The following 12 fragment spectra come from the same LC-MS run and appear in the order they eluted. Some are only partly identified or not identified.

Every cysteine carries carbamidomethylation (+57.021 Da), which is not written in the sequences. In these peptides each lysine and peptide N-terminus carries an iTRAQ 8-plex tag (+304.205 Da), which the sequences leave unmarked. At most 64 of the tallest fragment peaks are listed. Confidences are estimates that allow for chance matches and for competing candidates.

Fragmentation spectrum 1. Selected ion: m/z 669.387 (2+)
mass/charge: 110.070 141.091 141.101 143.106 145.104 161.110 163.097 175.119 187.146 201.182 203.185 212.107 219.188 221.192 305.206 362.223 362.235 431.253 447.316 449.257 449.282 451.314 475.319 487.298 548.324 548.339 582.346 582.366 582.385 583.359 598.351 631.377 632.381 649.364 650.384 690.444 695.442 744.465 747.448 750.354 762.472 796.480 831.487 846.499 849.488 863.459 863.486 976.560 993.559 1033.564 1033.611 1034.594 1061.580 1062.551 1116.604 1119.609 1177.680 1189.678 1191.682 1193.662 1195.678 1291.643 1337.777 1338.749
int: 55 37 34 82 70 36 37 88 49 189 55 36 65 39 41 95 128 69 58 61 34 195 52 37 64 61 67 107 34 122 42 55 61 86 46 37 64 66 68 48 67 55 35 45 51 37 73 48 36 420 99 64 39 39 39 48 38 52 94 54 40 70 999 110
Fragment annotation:
y1 +R: 175.119
y9: 863.486
y10 +L: 976.560
b1 +G: 362.235
b2 +L: 475.319
b7: 846.499
b8 +F: 993.559
Candidate: GLGGSAVFVAR 90%
Share of listed intensity explained: 9%
Bonds covered: 5 of 10
Order not fixed by the main ion series: G3-V7, V9-A10

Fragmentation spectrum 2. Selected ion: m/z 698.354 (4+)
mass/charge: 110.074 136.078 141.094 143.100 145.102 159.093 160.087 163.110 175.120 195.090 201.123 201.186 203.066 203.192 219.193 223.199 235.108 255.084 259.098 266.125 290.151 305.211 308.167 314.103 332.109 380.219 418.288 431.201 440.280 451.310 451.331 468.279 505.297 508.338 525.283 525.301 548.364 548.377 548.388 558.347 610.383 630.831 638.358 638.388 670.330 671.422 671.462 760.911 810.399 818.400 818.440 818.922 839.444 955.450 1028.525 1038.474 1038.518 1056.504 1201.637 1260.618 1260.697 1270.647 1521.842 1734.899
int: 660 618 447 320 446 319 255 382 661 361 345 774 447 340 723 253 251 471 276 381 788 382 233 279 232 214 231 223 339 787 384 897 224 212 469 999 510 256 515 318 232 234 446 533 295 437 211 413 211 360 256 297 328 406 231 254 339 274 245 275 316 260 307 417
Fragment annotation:
y1 +R: 175.120
y2 +D: 290.151
y11++: 630.831
y13++ +FI: 760.911
y14++ +D: 818.440
y15 +V: 1734.899
b1 +Y: 468.279
b2 +G: 525.301
b3 +L: 638.388
b6 +SDD: 955.450
b7 +T: 1056.504
y9-NH3++: 525.283
b7-H2O: 1038.518
a1: 440.280
a3: 610.383
a7: 1028.525
int(GHA): 266.125
int(DDT-H2O): 314.103
int(DDT): 332.109
imm H: 110.074
imm Y: 136.078
Candidate: YGLSDDTVDFIGHAIALHRDDR 90%
Share of listed intensity explained: 39%
Bonds covered: 10 of 21
Order not fixed by the main ion series: S4-D6, F10-I11, G12-D20

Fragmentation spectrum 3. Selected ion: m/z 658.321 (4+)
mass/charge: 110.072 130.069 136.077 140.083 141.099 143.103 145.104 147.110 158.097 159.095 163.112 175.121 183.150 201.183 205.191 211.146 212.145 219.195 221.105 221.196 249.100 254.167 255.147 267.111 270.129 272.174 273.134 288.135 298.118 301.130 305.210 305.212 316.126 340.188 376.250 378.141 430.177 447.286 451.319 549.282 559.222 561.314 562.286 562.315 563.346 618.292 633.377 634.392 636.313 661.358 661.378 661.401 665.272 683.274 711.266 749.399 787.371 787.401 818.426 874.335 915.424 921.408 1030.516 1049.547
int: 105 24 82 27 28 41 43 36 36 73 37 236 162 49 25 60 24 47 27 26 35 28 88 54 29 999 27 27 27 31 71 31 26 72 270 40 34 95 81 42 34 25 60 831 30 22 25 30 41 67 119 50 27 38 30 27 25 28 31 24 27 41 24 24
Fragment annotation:
y1 +R: 175.121
y2 +P: 272.174
y7: 787.401
b1 +A: 376.250
b2 +A: 447.286
b3 +D: 562.315
b4 +V: 661.378
y2-NH3: 255.147
int(PI-CO): 183.150
int(PI): 211.146
int(EH-H2O): 249.100
int(EH): 267.111
int(HY-CO): 273.134
int(HY): 301.130
int(PIE): 340.188
imm H: 110.072
imm Y: 136.077
imm W: 159.095
whole tag: 305.212
Candidate: AADVPIEWEEHYVGTEIDPR 90%
Share of listed intensity explained: 68%
Bonds covered: 7 of 19
Order not fixed by the main ion series: P5-V13, G14-D18

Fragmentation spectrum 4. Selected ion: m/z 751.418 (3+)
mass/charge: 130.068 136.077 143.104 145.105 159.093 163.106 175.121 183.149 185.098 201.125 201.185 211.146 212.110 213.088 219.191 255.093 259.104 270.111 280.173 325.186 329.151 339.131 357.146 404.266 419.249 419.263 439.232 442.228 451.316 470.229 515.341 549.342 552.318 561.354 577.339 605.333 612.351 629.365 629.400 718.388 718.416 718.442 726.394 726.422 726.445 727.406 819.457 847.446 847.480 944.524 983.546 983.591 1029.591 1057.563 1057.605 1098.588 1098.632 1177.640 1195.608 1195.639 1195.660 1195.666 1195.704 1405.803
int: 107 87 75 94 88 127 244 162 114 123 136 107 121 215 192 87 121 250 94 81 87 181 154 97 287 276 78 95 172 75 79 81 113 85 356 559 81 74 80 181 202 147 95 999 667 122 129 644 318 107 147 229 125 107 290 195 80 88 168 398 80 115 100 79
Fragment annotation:
y1 +R: 175.121
y5: 629.365
y6 +P: 726.422
y9 +GSL: 983.546
y10 +D: 1098.588
y11 +P: 1195.639
y13 +PL: 1405.803
b1 +N: 419.249
b2 +W: 605.333
b3 +L: 718.416
b4 +E: 847.446
b5 +P: 944.524
b6 +L: 1057.605
y5-NH3: 612.351
y11-H2O: 1177.640
a2: 577.339
int(PD): 213.088
int(LPN): 325.186
imm W: 159.093
Candidate: NWLEPLPDGSLPNINIR 99%
Share of listed intensity explained: 45%
Bonds covered: 11 of 16
Order not fixed by the main ion series: G9-L11, N13-I16

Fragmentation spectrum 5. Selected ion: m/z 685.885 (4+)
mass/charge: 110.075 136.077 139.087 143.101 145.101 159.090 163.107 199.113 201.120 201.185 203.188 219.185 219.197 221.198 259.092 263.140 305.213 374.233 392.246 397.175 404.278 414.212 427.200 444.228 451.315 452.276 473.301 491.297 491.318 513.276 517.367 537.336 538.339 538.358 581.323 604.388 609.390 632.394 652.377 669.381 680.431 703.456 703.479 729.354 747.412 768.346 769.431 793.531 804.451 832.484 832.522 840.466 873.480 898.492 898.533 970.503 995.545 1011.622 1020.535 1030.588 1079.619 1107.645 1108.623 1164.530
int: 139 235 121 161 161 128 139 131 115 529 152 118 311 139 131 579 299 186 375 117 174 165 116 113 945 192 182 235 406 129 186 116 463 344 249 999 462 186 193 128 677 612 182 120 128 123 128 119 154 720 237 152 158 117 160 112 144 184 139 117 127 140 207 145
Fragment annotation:
y1 +K: 451.315
y2 +S: 538.358
y3 +A: 609.390
y4 +A: 680.431
y7 +AFI: 1011.622
b1 +S: 392.246
b2 +V: 491.318
b3 +L: 604.388
b4 +V: 703.456
b5 +E: 832.522
b2-H2O: 473.301
whole tag: 305.213
Candidate: SVLVEPTSGNTGIGLAFIAASK 90%
Share of listed intensity explained: 37%
Bonds covered: 10 of 21
Order not fixed by the main ion series: P6-L15, A16-I18

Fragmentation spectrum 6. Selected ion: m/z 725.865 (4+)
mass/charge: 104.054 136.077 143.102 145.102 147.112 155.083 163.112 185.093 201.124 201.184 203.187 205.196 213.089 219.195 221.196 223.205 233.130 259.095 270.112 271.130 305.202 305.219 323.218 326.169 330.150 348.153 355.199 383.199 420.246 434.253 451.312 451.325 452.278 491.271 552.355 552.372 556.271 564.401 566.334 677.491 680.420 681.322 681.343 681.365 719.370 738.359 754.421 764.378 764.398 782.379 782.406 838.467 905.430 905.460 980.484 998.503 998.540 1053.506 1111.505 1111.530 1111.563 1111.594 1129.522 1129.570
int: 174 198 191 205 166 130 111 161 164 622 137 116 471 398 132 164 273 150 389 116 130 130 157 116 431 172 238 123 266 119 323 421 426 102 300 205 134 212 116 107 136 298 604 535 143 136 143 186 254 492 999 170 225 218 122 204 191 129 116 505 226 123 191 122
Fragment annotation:
y1 +K: 451.312
y2 +T: 552.372
y3 +Q: 680.420
y6 +CGT: 998.540
y7 +I: 1111.594
y11++: 764.398
b1 +F: 452.278
b3 +GG: 566.334
b4 +D: 681.343
b5 +T: 782.406
b8-H2O: 1111.530
int(PDI): 326.169
int(PYS): 348.153
imm M: 104.054
imm Y: 136.077
Candidate: FGGDTPYSLMFGPDICGTQTK 99%
Share of listed intensity explained: 30%
Bonds covered: 10 of 20
Order not fixed by the main ion series: P6-M10, F11-D14, C16-T18

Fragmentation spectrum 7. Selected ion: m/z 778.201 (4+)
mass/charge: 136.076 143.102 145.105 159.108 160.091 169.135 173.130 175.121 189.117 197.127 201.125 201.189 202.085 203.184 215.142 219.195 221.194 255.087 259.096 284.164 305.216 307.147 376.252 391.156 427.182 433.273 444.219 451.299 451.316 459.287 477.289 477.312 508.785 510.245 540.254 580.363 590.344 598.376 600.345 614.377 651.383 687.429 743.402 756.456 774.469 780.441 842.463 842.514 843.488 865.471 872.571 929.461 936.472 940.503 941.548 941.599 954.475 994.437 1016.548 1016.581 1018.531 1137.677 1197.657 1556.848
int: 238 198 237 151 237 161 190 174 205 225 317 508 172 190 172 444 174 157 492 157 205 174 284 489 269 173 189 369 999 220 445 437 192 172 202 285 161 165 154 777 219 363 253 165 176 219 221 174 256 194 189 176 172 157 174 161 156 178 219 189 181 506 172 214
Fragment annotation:
y1 +K: 451.316
y2 +Y: 614.377
y5 +VVE: 941.548
y7 +PV: 1137.677
b1 +A: 376.252
b2 +T: 477.289
b4 +PL: 687.429
b5 +S: 774.469
b7 +NQ: 1016.581
b2-H2O: 459.287
b5-H2O: 756.456
imm Y: 136.076
Candidate: ATPLSNQVTISLSNELPVVVEYK 90%
Share of listed intensity explained: 28%
Bonds covered: 9 of 22
Order not fixed by the main ion series: P3-L4, N6-Q7, V8-L16, P17-V18, V19-E21

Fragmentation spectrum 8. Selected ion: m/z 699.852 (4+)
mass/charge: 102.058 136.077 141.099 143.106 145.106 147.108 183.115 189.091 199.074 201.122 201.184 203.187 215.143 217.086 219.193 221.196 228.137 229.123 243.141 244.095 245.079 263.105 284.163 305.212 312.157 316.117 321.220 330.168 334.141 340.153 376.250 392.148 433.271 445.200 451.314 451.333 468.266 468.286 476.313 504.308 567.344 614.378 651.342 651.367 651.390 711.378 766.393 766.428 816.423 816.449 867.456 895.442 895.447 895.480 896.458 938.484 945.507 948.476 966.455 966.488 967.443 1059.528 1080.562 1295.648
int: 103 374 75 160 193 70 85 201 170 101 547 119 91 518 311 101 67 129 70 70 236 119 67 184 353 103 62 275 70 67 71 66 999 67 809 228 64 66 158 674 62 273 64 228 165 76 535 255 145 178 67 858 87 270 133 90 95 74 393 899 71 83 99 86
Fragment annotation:
y1 +K: 451.314
y2 +Y: 614.378
y4 +DS: 816.449
y6 +NE: 1059.528
b1 +Q: 433.271
b2 +A: 504.308
b3 +F: 651.367
b4 +D: 766.393
b5 +E: 895.447
b6 +A: 966.488
b9 +ISE: 1295.648
b6-H2O: 948.476
a2: 476.313
a5: 867.456
a6: 938.484
int(IS): 201.122
int(DE): 245.079
int(FD): 263.105
int(ISE-H2O): 312.157
int(ISE): 330.168
int(AFD): 334.141
int(FDE): 392.148
imm Y: 136.077
whole tag: 305.212
Candidate: QAFDEAISELDTLNEDSYK 99%
Share of listed intensity explained: 52%
Bonds covered: 11 of 18
Order not fixed by the main ion series: I7-E9, L10-L13, N14-E15, D16-S17

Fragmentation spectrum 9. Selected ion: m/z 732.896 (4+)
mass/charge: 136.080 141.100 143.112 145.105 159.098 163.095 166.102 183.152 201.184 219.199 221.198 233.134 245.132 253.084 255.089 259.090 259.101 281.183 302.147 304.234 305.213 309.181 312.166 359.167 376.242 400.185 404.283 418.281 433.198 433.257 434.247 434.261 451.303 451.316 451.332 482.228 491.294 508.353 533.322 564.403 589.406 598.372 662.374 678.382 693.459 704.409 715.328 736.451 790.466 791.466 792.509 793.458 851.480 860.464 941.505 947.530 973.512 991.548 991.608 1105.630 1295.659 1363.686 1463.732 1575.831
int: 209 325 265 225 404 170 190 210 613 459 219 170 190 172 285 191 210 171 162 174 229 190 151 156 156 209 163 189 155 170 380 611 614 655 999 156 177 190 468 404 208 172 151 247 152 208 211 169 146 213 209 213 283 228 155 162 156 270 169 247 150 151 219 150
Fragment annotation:
y1 +K: 451.316
y2 +L: 564.403
y4 +GD: 736.451
y5 +D: 851.480
y9: 1295.659
b1 +E: 434.261
b3 +PF: 678.382
b4 +I: 791.466
b7 +SLN: 1105.630
whole tag: 305.213
Candidate: EPFISLNPFGQVPAFEDGDLK 45%; or EPFLSLNPFGQVPAFEDGDLK 45%
Mass alone cannot separate the I and L versions.

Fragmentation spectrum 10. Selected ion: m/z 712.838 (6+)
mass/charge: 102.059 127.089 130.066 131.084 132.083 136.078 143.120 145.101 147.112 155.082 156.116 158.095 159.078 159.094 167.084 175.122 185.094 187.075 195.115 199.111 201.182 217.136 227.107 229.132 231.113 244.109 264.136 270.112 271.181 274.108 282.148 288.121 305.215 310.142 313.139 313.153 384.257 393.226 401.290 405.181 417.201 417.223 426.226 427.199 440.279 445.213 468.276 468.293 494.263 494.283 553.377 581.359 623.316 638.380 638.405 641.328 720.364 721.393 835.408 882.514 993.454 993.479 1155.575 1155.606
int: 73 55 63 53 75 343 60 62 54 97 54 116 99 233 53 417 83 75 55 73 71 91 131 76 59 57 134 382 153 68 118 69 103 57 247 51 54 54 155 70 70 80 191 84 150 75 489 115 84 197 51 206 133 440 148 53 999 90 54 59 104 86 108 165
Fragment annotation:
y1 +R: 175.122
y3 +FA: 393.226
y4 +T: 494.263
y5 +E: 623.316
y6 +P: 720.364
y7 +D: 835.408
y9 +SA: 993.454
b1 +Y: 468.276
b2 +L: 581.359
b3 +G: 638.380
b5 +PF: 882.514
b8 +SGE: 1155.606
y1-NH3: 158.095
y2-NH3: 229.132
y8-NH3++: 445.213
a1: 440.279
int(GP): 155.082
int(TG): 159.078
int(GW): 244.109
int(TGE): 288.121
imm Y: 136.078
imm W: 159.094
whole tag: 305.215
Candidate: YLGPFSGEPPSYLTGEFPGDYGWDTAGLSADPETFAR 90%
Share of listed intensity explained: 54%
Bonds covered: 12 of 36
Order not fixed by the main ion series: P4-F5, S6-E8, P9-L28, S29-A30, F35-A36

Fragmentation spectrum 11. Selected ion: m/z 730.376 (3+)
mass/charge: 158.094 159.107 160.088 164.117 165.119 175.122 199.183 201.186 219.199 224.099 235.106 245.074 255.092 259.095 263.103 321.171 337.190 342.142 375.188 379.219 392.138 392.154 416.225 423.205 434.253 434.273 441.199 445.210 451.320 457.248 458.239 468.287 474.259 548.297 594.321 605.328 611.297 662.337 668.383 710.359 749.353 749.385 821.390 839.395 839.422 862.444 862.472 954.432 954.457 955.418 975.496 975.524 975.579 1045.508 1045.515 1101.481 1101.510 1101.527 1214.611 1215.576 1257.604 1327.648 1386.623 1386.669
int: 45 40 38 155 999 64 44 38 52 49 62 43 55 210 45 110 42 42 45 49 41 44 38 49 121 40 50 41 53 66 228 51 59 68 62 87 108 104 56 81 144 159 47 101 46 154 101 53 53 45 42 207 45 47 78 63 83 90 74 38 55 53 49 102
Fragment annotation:
y1 +R: 175.122
y5: 611.297
y6 +V: 710.359
y7 +E: 839.395
y8 +D: 954.432
y9 +F: 1101.510
y10 +I: 1214.611
y11 +L: 1327.648
b1 +E: 434.253
b2 +N: 548.297
b3 +N: 662.337
b4 +S: 749.385
b5 +L: 862.444
b6 +L: 975.524
y1-NH3: 158.094
y7-H2O: 821.390
Candidate: ENNSLLIFDEVMTGFR 99%
Share of listed intensity explained: 27%
Bonds covered: 12 of 15
Order not fixed by the main ion series: M12-F15

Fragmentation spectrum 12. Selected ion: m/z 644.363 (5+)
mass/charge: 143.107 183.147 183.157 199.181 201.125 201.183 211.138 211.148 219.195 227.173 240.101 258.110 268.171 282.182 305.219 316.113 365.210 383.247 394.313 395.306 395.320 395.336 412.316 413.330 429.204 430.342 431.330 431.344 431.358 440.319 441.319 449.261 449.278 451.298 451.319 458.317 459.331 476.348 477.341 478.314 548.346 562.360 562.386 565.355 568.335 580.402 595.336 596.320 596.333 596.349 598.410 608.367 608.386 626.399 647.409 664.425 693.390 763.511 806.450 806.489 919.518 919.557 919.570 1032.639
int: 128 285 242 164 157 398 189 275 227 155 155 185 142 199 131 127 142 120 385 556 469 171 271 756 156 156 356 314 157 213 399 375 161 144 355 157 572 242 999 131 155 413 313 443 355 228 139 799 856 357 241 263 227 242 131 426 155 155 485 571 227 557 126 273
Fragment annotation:
y1 +K: 451.319
y2 +N: 565.355
y3 +V: 664.425
y4 +V: 763.511
b2 +SG: 449.261
b3 +F: 596.333
b4 +P: 693.390
b6 +IL: 919.557
b7 +I: 1032.639
y3-NH3: 647.409
a3: 568.335
int(PLA): 282.182
int(AED): 316.113
Candidate: SGFPILIIAEDIEQEPLATLVVNK 90%
Share of listed intensity explained: 23%
Bonds covered: 9 of 23
Order not fixed by the main ion series: S1-G2, I8-L20

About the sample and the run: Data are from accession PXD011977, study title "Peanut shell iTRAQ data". Source species: Arachis hypogaea. Recorded for this sample: run type: fraction series; material: shell; extract: high-pH reversed-phase peptide fraction; itraq channels: mixed treatment conditions. Enzyme used for proteolysis: trypsin. The instrument was TripleTOF 5600.